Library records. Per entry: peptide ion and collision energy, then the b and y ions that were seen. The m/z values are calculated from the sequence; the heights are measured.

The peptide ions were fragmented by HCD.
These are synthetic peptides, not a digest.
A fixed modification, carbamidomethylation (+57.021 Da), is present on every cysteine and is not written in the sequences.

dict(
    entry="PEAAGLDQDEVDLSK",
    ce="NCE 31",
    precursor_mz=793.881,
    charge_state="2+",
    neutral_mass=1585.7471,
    ions=[(147.113, 190, "y1"), (227.103, 920, "b2"), (234.145, 350, "y2"), (298.140, 1000, "b3"), (347.229, 240, "y3"), (369.177, 340, "b4"), (426.198, 130, "b5"), (462.256, 320, "y4"), (539.282, 210, "b6"), (561.324, 150, "y5"), (609.796, 20, "y11^2"), (645.315, 30, "y12^2"), (654.309, 190, "b7"), (680.833, 70, "y13^2"), (690.367, 170, "y6"), (745.354, 20, "y14^2"), (782.368, 50, "b8"), (805.394, 190, "y7"), (897.395, 90, "b9"), (933.452, 260, "y8"), (1026.438, 90, "b10"), (1048.479, 640, "y9"), (1125.506, 50, "b11"), (1161.563, 200, "y10"), (1218.585, 720, "y11"), (1240.533, 190, "b12"), (1289.622, 380, "y12"), (1353.617, 30, "b13"), (1360.659, 510, "y13"), (1489.702, 120, "y14")]
)

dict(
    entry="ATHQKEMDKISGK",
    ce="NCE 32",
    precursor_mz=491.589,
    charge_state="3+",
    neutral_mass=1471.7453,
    ions=[(147.113, 585, "y1"), (173.092, 390, "b2"), (204.134, 342, "y2"), (266.676, 244, "y5^2"), (291.166, 756, "y3"), (310.151, 220, "b3"), (389.710, 439, "y7^2"), (404.250, 585, "y4"), (438.210, 146, "b4"), (454.231, 195, "y8^2"), (518.279, 195, "y9^2"), (532.345, 317, "y5"), (535.258, 146, "b9^2"), (582.308, 342, "y10^2"), (591.800, 220, "b10^2"), (647.372, 488, "y6"), (650.838, 1000, "y11^2"), (701.361, 463, "y12^2"), (778.413, 293, "y7"), (907.455, 195, "y8"), (1035.550, 146, "y9")]
)

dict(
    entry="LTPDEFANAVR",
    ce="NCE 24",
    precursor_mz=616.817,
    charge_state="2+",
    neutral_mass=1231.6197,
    ions=[(215.139, 70, "b2"), (459.267, 10, "y4"), (509.751, 1000, "y9^2"), (530.305, 20, "y5"), (560.275, 40, "y10^2"), (677.373, 30, "y6"), (806.416, 30, "y7"), (921.442, 20, "y8"), (1018.495, 130, "y9")]
)

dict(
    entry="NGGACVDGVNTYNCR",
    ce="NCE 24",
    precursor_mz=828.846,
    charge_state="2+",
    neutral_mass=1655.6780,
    ions=[(172.072, 60, "b2"), (175.119, 60, "y1"), (229.093, 250, "b3"), (300.130, 280, "b4"), (335.150, 110, "y2"), (449.193, 240, "y3"), (460.161, 110, "b5"), (559.229, 130, "b6"), (612.256, 200, "y4"), (674.256, 150, "b7"), (679.285, 100, "y11^2"), (713.304, 200, "y5"), (714.803, 50, "y12^2"), (743.314, 70, "y13^2"), (771.825, 70, "y14^2"), (827.346, 760, "y6"), (830.346, 110, "b9"), (926.415, 110, "y7"), (944.389, 60, "b10"), (983.436, 580, "y8"), (1045.437, 60, "b11"), (1098.463, 1000, "y9"), (1197.532, 370, "y10"), (1322.543, 40, "b13"), (1357.562, 370, "y11"), (1428.599, 70, "y12"), (1482.574, 30, "b14")]
)

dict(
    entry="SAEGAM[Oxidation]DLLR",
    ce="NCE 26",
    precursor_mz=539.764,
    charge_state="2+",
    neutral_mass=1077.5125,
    ions=[(159.076, 710, "b2"), (175.119, 230, "y1"), (288.119, 270, "b3"), (288.203, 210, "y2"), (332.178, 60, "y5^2"), (345.140, 60, "b4"), (367.697, 50, "y6^2"), (396.208, 50, "y7^2"), (401.287, 110, "y3"), (416.178, 60, "b5"), (460.729, 580, "y8^2"), (496.247, 160, "y9^2"), (516.314, 280, "y4"), (563.213, 10, "b6"), (663.349, 300, "y5"), (678.240, 10, "b7"), (734.387, 180, "y6"), (791.408, 1000, "y7"), (904.408, 10, "b9"), (920.451, 490, "y8")]
)

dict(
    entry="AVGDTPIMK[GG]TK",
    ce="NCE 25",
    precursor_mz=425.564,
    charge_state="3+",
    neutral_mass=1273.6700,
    ions=[(147.113, 110, "y1"), (171.113, 250, "b2"), (248.160, 100, "y2"), (416.241, 680, "y6^2"), (444.209, 250, "b5"), (466.765, 200, "y7^2"), (490.298, 390, "y3"), (514.266, 30, "b9^2"), (541.262, 190, "b6"), (552.790, 70, "y9^2"), (564.790, 160, "b10^2"), (602.324, 40, "y10^2"), (621.339, 1000, "y4"), (654.346, 80, "b7"), (734.423, 170, "y5"), (831.476, 430, "y6")]
)

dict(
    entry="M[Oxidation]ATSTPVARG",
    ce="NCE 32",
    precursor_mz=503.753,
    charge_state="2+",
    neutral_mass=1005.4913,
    ions=[(219.080, 700, "b2"), (250.153, 100, "y5^2"), (300.677, 20, "y6^2"), (303.178, 60, "y3"), (320.127, 140, "b3"), (402.246, 40, "y4"), (499.299, 910, "y5"), (600.346, 290, "y6"), (687.378, 840, "y7"), (788.426, 1000, "y8"), (859.463, 210, "y9")]
)

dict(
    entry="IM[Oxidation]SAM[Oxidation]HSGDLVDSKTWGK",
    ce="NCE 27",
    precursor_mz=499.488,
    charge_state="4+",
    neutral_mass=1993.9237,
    ions=[(147.113, 118, "y1"), (204.134, 47, "y2"), (261.127, 188, "b2"), (310.182, 35, "y5^2"), (348.159, 12, "b3"), (352.149, 47, "b6^2"), (353.698, 988, "y6^2"), (390.214, 47, "y3"), (395.665, 59, "b7^2"), (411.211, 82, "y7^2"), (419.196, 24, "b4"), (460.745, 47, "y8^2"), (477.241, 24, "y13^3"), (481.689, 177, "b9^2"), (491.261, 235, "y4"), (517.287, 129, "y9^2"), (526.252, 47, "y14^3"), (538.231, 177, "b10^2"), (549.931, 71, "y15^3"), (566.231, 12, "b5"), (574.801, 24, "y10^2"), (578.942, 1000, "y16^3"), (587.765, 35, "b11^2"), (597.940, 35, "b16^3"), (603.312, 106, "y11^2"), (619.356, 35, "y5"), (627.954, 753, "y17^3"), (645.279, 177, "b12^2"), (646.828, 212, "y12^2"), (706.388, 94, "y6"), (715.357, 94, "y13^2"), (821.415, 282, "y7"), (824.393, 24, "y15^2"), (867.909, 24, "y16^2"), (920.484, 59, "y8"), (962.371, 82, "b9")]
)

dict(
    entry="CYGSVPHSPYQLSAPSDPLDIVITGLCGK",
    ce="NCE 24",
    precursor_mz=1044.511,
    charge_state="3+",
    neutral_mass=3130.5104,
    ions=[(204.134, 38, "y2"), (324.101, 38, "b2"), (364.165, 51, "y3"), (534.270, 139, "y5"), (567.223, 51, "b5"), (635.318, 190, "y6"), (638.774, 177, "b11^2"), (643.363, 127, "y12^2"), (695.316, 101, "b12^2"), (738.832, 139, "b13^2"), (748.402, 177, "y7"), (774.351, 114, "b14^2"), (792.919, 1000, "y15^2"), (828.437, 152, "y16^2"), (847.471, 177, "y8"), (923.907, 51, "b17^2"), (960.555, 114, "y9"), (1075.582, 114, "y10"), (1143.031, 38, "b21^2"), (1283.155, 51, "y24^2"), (1285.718, 304, "y12"), (1400.745, 51, "y13"), (1476.658, 114, "b13"), (1547.695, 342, "b14"), (1584.830, 481, "y15")]
)

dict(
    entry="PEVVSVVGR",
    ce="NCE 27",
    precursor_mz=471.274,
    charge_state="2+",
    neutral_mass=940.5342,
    ions=[(175.119, 20, "y1"), (227.103, 870, "b2"), (232.140, 40, "y2"), (326.171, 510, "b3"), (331.209, 80, "y3"), (425.239, 110, "b4"), (430.277, 90, "y4"), (512.271, 20, "b5"), (517.309, 650, "y5"), (616.378, 740, "y6"), (715.446, 1000, "y7"), (844.489, 390, "y8")]
)

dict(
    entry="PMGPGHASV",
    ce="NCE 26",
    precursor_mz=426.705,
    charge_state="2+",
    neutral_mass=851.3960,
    ions=[(118.086, 40, "y1"), (205.118, 160, "y2"), (229.101, 290, "b2"), (276.155, 40, "y3"), (286.122, 100, "b3"), (289.131, 510, "b6^2"), (324.650, 420, "b7^2"), (368.166, 350, "b8^2"), (378.179, 30, "y8^2"), (383.175, 10, "b4"), (413.214, 70, "y4"), (440.196, 50, "b5"), (470.236, 30, "y5"), (567.289, 180, "y6"), (577.255, 180, "b6"), (624.310, 1000, "y7"), (648.292, 120, "b7"), (735.324, 30, "b8"), (755.350, 540, "y8")]
)

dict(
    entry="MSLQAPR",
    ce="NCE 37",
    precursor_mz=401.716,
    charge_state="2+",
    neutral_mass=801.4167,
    ions=[(175.119, 430, "y1"), (219.080, 220, "b2"), (236.137, 20, "y4^2"), (272.172, 370, "y2"), (332.164, 20, "b3"), (343.209, 500, "y3"), (471.267, 780, "y4"), (584.352, 560, "y5"), (671.383, 1000, "y6")]
)